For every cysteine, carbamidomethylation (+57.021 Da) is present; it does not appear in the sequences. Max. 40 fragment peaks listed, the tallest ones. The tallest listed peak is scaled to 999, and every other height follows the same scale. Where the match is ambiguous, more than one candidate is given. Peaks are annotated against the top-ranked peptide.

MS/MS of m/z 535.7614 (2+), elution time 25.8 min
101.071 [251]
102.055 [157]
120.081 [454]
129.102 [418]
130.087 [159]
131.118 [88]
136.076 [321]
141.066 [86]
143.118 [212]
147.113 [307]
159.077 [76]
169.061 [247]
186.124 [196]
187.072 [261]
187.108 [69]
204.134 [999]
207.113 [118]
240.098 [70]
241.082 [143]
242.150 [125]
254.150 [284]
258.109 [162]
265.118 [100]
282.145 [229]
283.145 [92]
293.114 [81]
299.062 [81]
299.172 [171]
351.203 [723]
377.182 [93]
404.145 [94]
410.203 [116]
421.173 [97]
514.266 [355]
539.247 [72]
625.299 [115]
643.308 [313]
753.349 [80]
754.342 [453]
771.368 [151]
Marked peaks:
147.11,y1
204.13,y2
351.20,y3
514.27,y4
643.31,y5
771.37,y6
187.07,b2
129.10,y1-H2O
130.09,y1-NH3
186.12,y2-H2O
187.11,y2-NH3
625.30,y5-H2O
754.34,y6-NH3
377.18,y6-H2O++
169.06,b2-H2O
282.15,b3-H2O
410.20,b4-H2O
539.25,b5-H2O
102.06,a1
159.08,a2
240.10,int. QE-H2O
242.15,int. LQ
258.11,int. QE
265.12,int. EY-CO
293.11,int. EY
299.17,int. GLQ
421.17,int. QEY
101.07,immonium Q
120.08,immonium F
136.08,immonium Y
Possible identities:
1. EGLQEYFGK | very high
Chemical formula: C49H71N11O16; Matched intensity: 85%; Backbone bonds with an ion: 7 of 8; Precursor neutral mass: 1069.508 Da; Stretches of unproven order: E1-G2

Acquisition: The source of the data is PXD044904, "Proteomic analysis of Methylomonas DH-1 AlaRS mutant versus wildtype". In terms of species, the sample is from Methylomonas sp. Recorded for this sample: strain: DH-1; material: cells; medium: nitrate mineral salts medium with 20% methane. Protease: trypsin. The mass spectrometer used was Q Exactive Plus, with HCD as the fragmentation method.